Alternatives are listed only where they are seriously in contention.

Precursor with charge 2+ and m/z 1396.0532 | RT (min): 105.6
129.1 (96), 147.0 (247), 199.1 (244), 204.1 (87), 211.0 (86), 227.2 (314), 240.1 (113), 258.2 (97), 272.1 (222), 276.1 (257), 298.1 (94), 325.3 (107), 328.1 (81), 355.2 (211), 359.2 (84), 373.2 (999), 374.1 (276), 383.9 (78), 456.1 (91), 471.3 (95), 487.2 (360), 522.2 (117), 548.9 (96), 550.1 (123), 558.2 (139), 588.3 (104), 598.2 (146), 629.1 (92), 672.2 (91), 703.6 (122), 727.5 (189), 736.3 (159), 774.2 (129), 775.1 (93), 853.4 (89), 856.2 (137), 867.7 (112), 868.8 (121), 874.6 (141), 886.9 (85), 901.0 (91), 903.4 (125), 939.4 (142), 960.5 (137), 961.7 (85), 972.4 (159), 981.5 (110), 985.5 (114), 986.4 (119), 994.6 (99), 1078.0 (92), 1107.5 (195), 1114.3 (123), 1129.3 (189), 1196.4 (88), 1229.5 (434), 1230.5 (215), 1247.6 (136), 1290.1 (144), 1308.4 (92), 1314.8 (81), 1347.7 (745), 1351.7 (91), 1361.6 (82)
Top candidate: DREQS[Phospho]EEEEDIEDFGESEANPEK [firm, 99%]
Formula: C109H164N29O55P
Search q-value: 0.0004
Protein's organism: Saccharomyces cerevisiae
Observed mass: 2790.092 Da
Order taken from the database: D1-R2, E3-I11, E12-D13, S17-E18, N20-P21
Assignments:
129.1 96 y1-H2O
147.0 247 y1
199.1 244 ?
204.1 87 ?
211.0 86 ?
227.2 314 ?
240.1 113 ?
258.2 97 y2-H2O
272.1 222 b2
276.1 257 y2
298.1 94 ?
325.3 107 ?
328.1 81 ?
355.2 211 y3-H2O
359.2 84 ?
373.2 999 y3 or a3
374.1 276 ?
383.9 78 b3-NH3
456.1 91 ?
471.3 95 ?
487.2 360 y4
522.2 117 ?
548.9 96 ?
550.1 123 ?
558.2 139 y5
588.3 104 ?
598.2 146 b5-H3PO4
629.1 92 ?
672.2 91 ?
703.6 122 ?
727.5 189 ?
736.3 159 b12-H3PO4^2
774.2 129 y7
775.1 93 ?
853.4 89 ?
856.2 137 ?
867.7 112 ?
868.8 121 ?
874.6 141 ?
886.9 85 ?
901.0 91 ?
903.4 125 y8
939.4 142 ?
960.5 137 y9
961.7 85 ?
972.4 159 ?
981.5 110 ?
985.5 114 ?
986.4 119 ?
994.6 99 ?
1078.0 92 ?
1107.5 195 y10
1114.3 123 ?
1129.3 189 ?
1196.4 88 ?
1229.5 434 b10-H3PO4
1230.5 215 b10-H3PO4 iso1
1247.6 136 ?
1290.1 144 ?
1308.4 92 ?
1314.8 81 ?
1347.7 745 ?
1351.7 91 y12
1361.6 82 ?

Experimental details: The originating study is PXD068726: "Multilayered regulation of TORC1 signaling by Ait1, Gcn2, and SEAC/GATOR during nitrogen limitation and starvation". Species sampled: Saccharomyces cerevisiae. Proteins reduced/alkylated (TCEP, iodoacetamide), digested with LysC then trypsin, C18 desalted, phosphopeptides enriched with Ti(IV)-IMAC (flow-through kept for total protein); label-free LC-MS/MS on Orbitrap Fusion Lumos. Cleaved with trypsin. Note that the instrument was Orbitrap Fusion Lumos. Low-resolution MS/MS; allow 0.5 m/z on fragment masses.